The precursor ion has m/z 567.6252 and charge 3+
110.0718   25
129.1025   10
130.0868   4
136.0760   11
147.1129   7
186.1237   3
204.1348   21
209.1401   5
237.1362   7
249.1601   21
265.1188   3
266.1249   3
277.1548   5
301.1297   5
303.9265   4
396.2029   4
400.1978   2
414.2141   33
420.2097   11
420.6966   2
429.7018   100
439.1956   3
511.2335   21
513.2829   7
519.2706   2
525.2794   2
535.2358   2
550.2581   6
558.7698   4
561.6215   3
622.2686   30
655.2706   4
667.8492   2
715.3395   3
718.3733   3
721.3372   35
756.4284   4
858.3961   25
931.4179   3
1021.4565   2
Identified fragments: y7++ 414.21; Imm-H 110.07; y1-H2O 129.10; y1 147.11; y2-NH3 277.15; y1-NH3 130.09; b3 266.12; y13++ 718.37; precursor-H2O+++ 561.62; y12++ 667.85; b6-H2O 519.27
Suggested sequence: GAHTLGTVHTHSAHFK (confidence 75%)

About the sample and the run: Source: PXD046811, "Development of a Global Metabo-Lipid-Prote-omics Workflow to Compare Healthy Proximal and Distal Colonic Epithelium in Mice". The sample was taken from Mus musculus. Recorded for this sample: genotype: wild type; health: healthy. Digestion of the proteins employed trypsin. Measured on Q Exactive HF-X (HCD).